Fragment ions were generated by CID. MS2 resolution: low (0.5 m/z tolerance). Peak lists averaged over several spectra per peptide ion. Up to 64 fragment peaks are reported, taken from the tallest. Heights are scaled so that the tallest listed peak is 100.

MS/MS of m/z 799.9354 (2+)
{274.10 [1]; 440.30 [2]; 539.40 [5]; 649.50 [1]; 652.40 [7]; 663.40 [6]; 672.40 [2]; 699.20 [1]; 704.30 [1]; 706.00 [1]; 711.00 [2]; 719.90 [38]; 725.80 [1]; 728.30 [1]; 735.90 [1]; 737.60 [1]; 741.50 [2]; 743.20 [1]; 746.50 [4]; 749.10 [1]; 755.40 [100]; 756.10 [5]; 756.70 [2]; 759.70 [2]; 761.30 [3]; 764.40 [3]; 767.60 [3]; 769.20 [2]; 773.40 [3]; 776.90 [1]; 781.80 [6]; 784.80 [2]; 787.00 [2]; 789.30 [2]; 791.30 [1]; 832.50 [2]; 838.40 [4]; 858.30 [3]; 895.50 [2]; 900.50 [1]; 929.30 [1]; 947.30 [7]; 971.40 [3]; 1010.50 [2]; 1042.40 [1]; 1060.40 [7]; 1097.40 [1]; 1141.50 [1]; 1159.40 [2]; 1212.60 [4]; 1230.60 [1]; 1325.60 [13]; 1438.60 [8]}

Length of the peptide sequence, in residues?
It has 17 residues.

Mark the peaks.
761.30 → y8
947.30 → y10
1060.40 → y11
539.40 → b6
652.40 → b7
767.60 → b8
838.40 → b9
895.50 → b10
1325.60 → b14
1438.60 → b15

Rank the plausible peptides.
VGVLAVIDAGDSDILAA
Est. probability: 0.99

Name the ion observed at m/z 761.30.
That peak, m/z 761.30, is y8: the last 8 residues (GDSDILAA), charge 1+.

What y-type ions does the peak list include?
y8, y10 and y11.

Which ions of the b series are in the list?
b6, b7, b8, b9, b10, b14 and b15.